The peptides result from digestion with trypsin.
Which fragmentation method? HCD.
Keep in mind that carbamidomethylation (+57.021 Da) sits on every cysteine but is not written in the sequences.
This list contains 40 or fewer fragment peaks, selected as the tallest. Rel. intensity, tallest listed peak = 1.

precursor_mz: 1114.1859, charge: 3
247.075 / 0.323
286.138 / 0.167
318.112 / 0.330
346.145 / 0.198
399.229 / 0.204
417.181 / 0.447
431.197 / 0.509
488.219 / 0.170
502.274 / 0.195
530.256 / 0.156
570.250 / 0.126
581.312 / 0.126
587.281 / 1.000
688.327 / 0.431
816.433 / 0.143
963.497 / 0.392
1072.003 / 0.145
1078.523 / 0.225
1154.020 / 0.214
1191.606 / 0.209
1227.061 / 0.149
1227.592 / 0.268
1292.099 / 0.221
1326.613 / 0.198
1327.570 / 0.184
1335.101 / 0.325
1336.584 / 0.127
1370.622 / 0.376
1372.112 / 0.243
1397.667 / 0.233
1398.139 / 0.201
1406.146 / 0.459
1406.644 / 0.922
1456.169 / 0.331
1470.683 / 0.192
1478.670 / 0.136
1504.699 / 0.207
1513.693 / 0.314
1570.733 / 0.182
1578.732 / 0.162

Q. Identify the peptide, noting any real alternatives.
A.
1. IAMDVAASEFYNSENKTYDLDFKTPNNDK (99%)

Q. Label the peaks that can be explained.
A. 247.075 = int(MD) | 286.138 = int(DVA) | 318.112 = int(AMD) | 346.145 = int(MDV) | 417.181 = int(AMDV) | 431.197 = b4 | 502.274 = a5 | 530.256 = b5 | 570.250 = y5-NH3 | 587.281 = y5 | 688.327 = y6 | 816.433 = y7 | 963.497 = y8 | 1072.003 = y18++ | 1078.523 = y9 | 1191.606 = y10 | 1227.061 = y20++ | 1326.613 = y22-NH3++ | 1335.101 = y22++ | 1370.622 = y23++ | 1406.146 = y24++ | 1406.644 = y24++ isotope | 1504.699 = y26-NH3++ | 1570.733 = y13 | 1578.732 = y27++

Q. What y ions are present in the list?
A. y5, y6, y7, y8, y9, y10, y13, y18, y20, y22, y23, y24 and y27.

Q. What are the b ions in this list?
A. b4 and b5.